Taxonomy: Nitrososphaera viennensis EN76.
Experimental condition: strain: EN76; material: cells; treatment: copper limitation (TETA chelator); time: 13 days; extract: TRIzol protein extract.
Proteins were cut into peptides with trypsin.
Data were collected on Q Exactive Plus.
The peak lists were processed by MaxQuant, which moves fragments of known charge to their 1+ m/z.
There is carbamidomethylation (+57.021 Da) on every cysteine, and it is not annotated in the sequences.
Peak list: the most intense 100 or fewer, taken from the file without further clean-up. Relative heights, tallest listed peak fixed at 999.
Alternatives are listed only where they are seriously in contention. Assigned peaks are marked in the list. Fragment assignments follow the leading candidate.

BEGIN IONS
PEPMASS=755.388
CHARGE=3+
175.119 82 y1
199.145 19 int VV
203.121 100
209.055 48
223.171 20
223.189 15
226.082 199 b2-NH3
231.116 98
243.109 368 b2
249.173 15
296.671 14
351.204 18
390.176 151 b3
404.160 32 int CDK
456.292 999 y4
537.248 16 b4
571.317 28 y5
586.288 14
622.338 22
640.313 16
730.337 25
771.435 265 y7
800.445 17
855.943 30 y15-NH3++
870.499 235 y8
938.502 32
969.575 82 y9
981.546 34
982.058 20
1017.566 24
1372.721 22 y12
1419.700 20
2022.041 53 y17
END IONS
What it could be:
* NQFFQNICDKVVSLDPAIR | 99%
Chemical formula: C100H158N28O30S | Share of listed intensity explained: 82% | Bond coverage: 10 of 18 | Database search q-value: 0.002 | From protein: Roadblock/LAMTOR2 domain-containing protein (NVIE_016030, A0A060HKV5) | Residues: 4-22 | Species: Nitrososphaera viennensis | Observed mass: 2263.142 Da | Specificity: one end was not made by the enzyme | Stretches of unproven order: N1-Q2, Q5-I7, C8-K10, S13-L14, P16-I18